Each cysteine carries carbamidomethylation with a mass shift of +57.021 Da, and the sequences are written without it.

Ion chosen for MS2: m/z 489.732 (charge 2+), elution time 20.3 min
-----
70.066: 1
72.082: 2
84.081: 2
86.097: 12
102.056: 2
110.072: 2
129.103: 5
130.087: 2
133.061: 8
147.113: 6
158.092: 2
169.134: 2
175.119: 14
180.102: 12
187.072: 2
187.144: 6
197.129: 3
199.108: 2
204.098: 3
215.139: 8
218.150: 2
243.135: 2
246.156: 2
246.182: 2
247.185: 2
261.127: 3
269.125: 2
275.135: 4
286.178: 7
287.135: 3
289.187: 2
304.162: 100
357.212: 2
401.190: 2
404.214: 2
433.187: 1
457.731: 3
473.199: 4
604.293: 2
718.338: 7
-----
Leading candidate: LM[Oxidation]NAEDAAK
Assignment confidence: 0.99
PTMs: oxidation on M2
Chemical formula: C39H67N11O16S
Calculated mass: 977.4488 Da
Cleavages seen: 7 of 8
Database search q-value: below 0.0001
Protein: Plastid lipid-associated protein/fibrillin conserved domain-containing protein (Esi_0161_0040, D7FLU6)
Residues: 238-246
Species: Ectocarpus siliculosus
Explained peaks:
84.081 imm. K-NH3
86.097 imm. L/I
102.056 imm. E
129.103 y1-H2O
130.087 y1-NH3
147.113 y1
197.129 b2-CH4SO
218.150 y2
261.127 b2
289.187 y3
401.190 y8-CH4SO^2+
404.214 y4
433.187 y8^2+
457.731 parent-CH4SO^2+
604.293 y6
718.338 y7

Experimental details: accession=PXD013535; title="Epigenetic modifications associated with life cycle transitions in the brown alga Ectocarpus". Source organism: Ectocarpus siliculosus. Sample details: strain: Ec32; material: histones from isolated nuclei; extract: acid-extracted histones, SDS-PAGE gel band, protease digest. Digestion protease: trypsin. The mass spectrometer used was Q Exactive HF-X, with HCD as the fragmentation method.